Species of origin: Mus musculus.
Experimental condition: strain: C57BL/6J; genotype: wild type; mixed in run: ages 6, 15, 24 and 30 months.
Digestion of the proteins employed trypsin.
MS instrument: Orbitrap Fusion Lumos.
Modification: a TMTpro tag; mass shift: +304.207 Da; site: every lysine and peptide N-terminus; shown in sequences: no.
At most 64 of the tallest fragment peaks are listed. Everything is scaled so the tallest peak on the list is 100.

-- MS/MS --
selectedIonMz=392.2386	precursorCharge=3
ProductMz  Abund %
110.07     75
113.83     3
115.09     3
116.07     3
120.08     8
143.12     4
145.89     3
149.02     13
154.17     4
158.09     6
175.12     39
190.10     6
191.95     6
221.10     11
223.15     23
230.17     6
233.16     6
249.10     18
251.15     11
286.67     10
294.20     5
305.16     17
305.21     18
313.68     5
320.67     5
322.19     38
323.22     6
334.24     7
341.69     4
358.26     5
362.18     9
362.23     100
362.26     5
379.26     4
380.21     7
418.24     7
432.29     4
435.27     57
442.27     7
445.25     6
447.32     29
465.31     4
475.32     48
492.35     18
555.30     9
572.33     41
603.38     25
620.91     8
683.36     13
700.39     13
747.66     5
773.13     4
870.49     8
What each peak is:
110.07	Imm-H
120.08	Imm-F
158.09	y1-NH3
175.12	y1
223.15	internal HI-CO
251.15	internal HI
286.67	y4++
305.16	y2-NH3
305.21	intact tag
322.19	y2
334.24	a1
362.23	b1
418.24	y3-NH3
435.27	y3
447.32	a2
475.32	b2
555.30	y4-NH3
572.33	y4
603.38	b3
683.36	y5-NH3
700.39	y5
Peptide call: GIQHIFR, firm
Calculated mass: 1173.6943 Da | Precursor error: -0.3 ppm | Backbone bonds with an ion: 6 of 6 | Species: Mus musculus | Neutral mass: 1173.694 Da